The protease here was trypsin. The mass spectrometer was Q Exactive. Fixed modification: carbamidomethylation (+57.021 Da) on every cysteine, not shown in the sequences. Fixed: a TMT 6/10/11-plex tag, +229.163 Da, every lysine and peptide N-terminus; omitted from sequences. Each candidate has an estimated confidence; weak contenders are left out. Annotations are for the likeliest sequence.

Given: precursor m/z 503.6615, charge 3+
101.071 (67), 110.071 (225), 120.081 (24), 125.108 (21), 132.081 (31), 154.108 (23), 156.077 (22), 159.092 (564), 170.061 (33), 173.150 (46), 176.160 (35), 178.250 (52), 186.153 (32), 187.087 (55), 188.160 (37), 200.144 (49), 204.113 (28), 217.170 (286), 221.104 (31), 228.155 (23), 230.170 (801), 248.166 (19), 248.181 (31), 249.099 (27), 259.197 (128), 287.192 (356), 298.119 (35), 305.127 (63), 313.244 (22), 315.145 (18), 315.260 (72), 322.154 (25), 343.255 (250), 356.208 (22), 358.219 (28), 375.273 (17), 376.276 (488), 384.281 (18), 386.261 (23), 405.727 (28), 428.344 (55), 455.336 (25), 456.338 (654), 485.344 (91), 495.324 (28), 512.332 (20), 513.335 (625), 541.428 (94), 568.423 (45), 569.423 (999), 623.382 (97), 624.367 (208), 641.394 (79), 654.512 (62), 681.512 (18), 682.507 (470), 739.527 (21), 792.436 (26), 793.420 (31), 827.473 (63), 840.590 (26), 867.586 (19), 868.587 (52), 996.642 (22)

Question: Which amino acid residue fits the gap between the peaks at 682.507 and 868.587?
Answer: Taking the difference yields 186.080, in agreement with tryptophan (W), residue mass 186.079.

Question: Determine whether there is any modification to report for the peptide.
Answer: No modification to report.

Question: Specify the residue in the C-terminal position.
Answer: K, lysine.

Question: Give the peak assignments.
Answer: 376.276 is y1 | 513.335 is y2 | 641.394 is y3 | 827.473 is y4 | 343.255 is b1 | 456.338 is b2 | 569.423 is b3 | 682.507 is b4 | 868.587 is b5 | 996.642 is b6 | 495.324 is y2-18 | 623.382 is y3-18 | 624.367 is y3-17 | 405.727 is y4-17^2 | 315.260 is a1 | 428.344 is a2 | 541.428 is a3 | 654.512 is a4 | 840.590 is a5 | 315.145 is internal WQ | 101.071 is Imm-Q | 110.071 is Imm-H | 159.092 is Imm-W | 230.170 is intact tag

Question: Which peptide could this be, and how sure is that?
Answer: LLLIWQHK
ID confidence: confident, 99%

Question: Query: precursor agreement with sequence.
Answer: With a calculated m/z of 503.6621, the error comes to -1.2 ppm.

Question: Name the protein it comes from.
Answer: E3 ubiquitin-protein ligase UBR4 (UBR4, Q5T4S7), residues 760 to 767.